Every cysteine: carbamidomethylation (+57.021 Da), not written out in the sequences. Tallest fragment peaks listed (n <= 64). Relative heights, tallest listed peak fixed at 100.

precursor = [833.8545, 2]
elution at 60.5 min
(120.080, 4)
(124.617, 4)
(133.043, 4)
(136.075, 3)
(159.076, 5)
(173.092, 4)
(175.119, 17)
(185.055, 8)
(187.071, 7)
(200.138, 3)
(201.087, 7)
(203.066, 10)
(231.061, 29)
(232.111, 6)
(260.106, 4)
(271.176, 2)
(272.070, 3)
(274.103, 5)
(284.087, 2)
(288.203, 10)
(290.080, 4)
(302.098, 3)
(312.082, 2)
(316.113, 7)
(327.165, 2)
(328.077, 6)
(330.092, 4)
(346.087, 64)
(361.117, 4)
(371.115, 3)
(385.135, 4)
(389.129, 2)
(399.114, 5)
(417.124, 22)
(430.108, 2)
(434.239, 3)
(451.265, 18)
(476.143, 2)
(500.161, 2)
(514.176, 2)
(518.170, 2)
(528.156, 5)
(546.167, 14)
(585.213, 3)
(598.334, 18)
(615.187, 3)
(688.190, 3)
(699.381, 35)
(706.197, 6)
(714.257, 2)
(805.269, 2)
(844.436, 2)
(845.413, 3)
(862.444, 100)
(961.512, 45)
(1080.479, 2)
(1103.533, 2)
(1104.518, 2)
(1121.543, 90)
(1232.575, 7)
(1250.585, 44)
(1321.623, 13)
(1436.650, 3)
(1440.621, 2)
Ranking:
- DDDAECVYTFYLR (99%)
Elemental formula: C73H103N17O26S; Cleavages seen: 11 of 12; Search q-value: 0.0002; Measured neutral mass: 1665.694 Da; Peptide ends: one end was not made by the enzyme; Residues the ladder does not order: none
Fragment matches: y1 (175.119) | y2 (288.203) | y3 (451.265) | y4 (598.334) | y5 (699.381) | y6 (862.444) | y7 (961.512) | y8 (1121.543) | y9 (1250.585) | y10 (1321.623) | y11 (1436.650) | b2 (231.061) | b3 (346.087) | b4 (417.124) | b5 (546.167) | b6 (706.197) | b7 (805.269) | y2-NH3 (271.176) | y3-NH3 (434.239) | y6-H2O (844.436) | y6-NH3 (845.413) | y8-H2O (1103.533) | y8-NH3 (1104.518) | y9-H2O (1232.575) | b3-H2O (328.077) | b4-H2O (399.114) | b5-H2O (528.156) | b6-H2O (688.190) | a2 (203.066) | a4 (389.129) | a5 (518.170) | internal DA-CO (159.076) | internal AE-CO (173.092) | internal DA (187.071) | internal AE (201.087) | internal CV-CO (232.111) | internal CV (260.106) | internal EC-H2O (272.070) | internal EC (290.080) | internal DDA (302.098) | internal DAE (316.113) | internal AEC (361.117) | internal DAEC (476.143) | Imm-F (120.080) | Imm-C(cam) (133.043) | Imm-Y (136.075)

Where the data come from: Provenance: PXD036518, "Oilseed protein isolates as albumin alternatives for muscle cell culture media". Recorded for this sample: organism: Brassica napus; material: rapeseed protein isolate; extract: alkaline extraction, acid precipitation, soluble at pH 7.2, ultrafiltration 3 kDa. Digestion: trypsin. These are HCD spectra acquired on Orbitrap Exploris 480.